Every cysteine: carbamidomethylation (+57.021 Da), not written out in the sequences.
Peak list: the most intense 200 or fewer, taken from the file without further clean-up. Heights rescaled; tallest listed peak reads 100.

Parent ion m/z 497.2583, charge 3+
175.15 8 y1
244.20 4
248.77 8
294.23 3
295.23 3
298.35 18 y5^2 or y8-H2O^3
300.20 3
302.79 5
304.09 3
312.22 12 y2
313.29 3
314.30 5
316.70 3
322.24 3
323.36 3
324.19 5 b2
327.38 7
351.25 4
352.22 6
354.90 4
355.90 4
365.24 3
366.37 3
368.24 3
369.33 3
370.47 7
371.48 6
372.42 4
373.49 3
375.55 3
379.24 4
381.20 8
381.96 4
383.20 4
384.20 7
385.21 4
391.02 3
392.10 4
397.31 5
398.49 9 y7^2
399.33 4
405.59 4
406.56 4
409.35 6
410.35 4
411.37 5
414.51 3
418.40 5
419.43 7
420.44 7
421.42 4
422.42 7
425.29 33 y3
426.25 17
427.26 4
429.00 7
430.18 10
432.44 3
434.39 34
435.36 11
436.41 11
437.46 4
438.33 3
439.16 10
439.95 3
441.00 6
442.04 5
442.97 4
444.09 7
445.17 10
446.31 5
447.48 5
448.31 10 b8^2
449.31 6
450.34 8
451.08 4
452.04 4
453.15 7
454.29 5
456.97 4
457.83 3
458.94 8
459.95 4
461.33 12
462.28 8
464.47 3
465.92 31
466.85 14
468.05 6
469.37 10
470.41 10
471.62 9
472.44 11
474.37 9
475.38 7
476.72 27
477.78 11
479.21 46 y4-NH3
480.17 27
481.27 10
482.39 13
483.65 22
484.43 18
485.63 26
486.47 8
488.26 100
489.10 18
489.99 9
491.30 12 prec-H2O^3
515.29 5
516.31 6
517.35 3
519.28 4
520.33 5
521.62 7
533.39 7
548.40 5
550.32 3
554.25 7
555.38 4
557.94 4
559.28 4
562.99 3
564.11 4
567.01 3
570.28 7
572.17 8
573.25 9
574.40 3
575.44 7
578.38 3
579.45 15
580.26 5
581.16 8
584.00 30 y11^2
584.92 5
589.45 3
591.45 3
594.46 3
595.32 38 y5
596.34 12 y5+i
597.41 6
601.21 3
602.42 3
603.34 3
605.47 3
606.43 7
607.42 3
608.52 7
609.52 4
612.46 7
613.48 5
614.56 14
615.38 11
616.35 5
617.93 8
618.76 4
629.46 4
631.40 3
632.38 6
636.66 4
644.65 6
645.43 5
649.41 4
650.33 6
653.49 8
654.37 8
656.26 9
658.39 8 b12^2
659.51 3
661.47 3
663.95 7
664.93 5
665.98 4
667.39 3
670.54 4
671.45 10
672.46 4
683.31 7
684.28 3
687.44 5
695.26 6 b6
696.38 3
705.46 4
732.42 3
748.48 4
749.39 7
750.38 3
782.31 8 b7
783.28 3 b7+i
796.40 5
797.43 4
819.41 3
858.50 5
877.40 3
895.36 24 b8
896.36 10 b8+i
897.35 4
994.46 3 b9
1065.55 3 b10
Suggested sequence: YCAKGDSIVALHR 99%
Modifications: only the fixed ones
Theoretical neutral mass: 1488.7507 Da
Mass error: +1.6 ppm
Explained intensity: 19%
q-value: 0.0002
From protein: Pyruvate kinase (CHLRE_12g533550v5, A8IVR6)
Residues: 483-495
Observed mass: 1488.753 Da
Stretches of unproven order: Y1-C2, A3-D6

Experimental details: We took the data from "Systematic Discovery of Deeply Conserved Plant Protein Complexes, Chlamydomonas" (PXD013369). The origin of the sample is Chlamydomonas reinhardtii. Recorded for this sample: run type: fraction series; material: whole cells; fraction: 50. The protein sample was treated with trypsin for digestion. Fragmentation by CID. Fragment tolerance: 0.5 m/z.